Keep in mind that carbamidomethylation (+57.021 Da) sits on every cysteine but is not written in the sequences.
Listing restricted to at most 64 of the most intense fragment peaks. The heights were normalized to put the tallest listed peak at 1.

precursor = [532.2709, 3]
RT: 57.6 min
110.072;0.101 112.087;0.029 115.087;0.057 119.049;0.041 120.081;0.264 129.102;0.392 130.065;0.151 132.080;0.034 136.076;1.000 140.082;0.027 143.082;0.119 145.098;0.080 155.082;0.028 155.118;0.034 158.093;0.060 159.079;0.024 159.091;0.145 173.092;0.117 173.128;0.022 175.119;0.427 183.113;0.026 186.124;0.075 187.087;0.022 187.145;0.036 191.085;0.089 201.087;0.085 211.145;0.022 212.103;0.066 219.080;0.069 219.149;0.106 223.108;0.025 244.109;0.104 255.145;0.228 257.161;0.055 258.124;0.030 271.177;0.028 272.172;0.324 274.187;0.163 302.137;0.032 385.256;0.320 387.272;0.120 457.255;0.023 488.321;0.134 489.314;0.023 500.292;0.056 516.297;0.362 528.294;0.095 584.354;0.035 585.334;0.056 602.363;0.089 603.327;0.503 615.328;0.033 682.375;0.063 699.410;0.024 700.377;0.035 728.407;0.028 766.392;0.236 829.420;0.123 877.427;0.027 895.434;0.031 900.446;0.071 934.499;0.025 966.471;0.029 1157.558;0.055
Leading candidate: GKGWVTAEYSMLPR
Certainty: 0.98
Molecular formula: C72H111N19O20S
Monoisotopic mass: 1593.7973 Da
Precursor error: -4.1 ppm
Share of listed intensity explained: 64%
Backbone bonds with an ion: 10 of 13
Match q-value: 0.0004
Order not fixed by the main ion series: G1-K2, G3-V5
Annotated peaks:
110.072;0.101(n/a) 112.087;0.029(imm R-NH3) 115.087;0.057(n/a) 119.049;0.041(n/a) 120.081;0.264(n/a) 129.102;0.392(n/a) 130.065;0.151(n/a) 132.080;0.034(n/a) 136.076;1.000(imm Y) 140.082;0.027(n/a) 143.082;0.119(n/a) 145.098;0.080(int TA-CO) 155.082;0.028(int TA-H2O) 155.118;0.034(n/a) 158.093;0.060(y1-NH3) 159.079;0.024(n/a) 159.091;0.145(imm W) 173.092;0.117(int TA) 173.128;0.022(n/a) 175.119;0.427(y1) 183.113;0.026(n/a) 186.124;0.075(b2) 187.087;0.022(n/a) 187.145;0.036(n/a) 191.085;0.089(int SM-CO) 201.087;0.085(int AE) 211.145;0.022(int LP) 212.103;0.066(n/a) 219.080;0.069(int SM) 219.149;0.106(n/a) 223.108;0.025(n/a) 244.109;0.104(int GW) 255.145;0.228(y2-NH3) 257.161;0.055(n/a) 258.124;0.030(n/a) 271.177;0.028(n/a) 272.172;0.324(y2) 274.187;0.163(n/a) 302.137;0.032(int TAE) 385.256;0.320(y3) 387.272;0.120(n/a) 457.255;0.023(n/a) 488.321;0.134(n/a) 489.314;0.023(n/a) 500.292;0.056(n/a) 516.297;0.362(y4) 528.294;0.095(b5) 584.354;0.035(n/a) 585.334;0.056(n/a) 602.363;0.089(n/a) 603.327;0.503(y5) 615.328;0.033(n/a) 682.375;0.063(n/a) 699.410;0.024(n/a) 700.377;0.035(b7) 728.407;0.028(n/a) 766.392;0.236(y6) 829.420;0.123(b8) 877.427;0.027(y7-H2O) 895.434;0.031(y7) 900.446;0.071(n/a) 934.499;0.025(n/a) 966.471;0.029(y8) 1157.558;0.055(n/a)

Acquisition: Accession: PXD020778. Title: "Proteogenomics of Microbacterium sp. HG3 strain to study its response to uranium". The biological source of the sample is Microbacterium sp. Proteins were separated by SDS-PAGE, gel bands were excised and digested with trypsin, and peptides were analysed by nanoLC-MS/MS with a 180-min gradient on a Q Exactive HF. Sample conditions: strain: HG3. enzyme=trypsin. Instrument used: Q Exactive HF.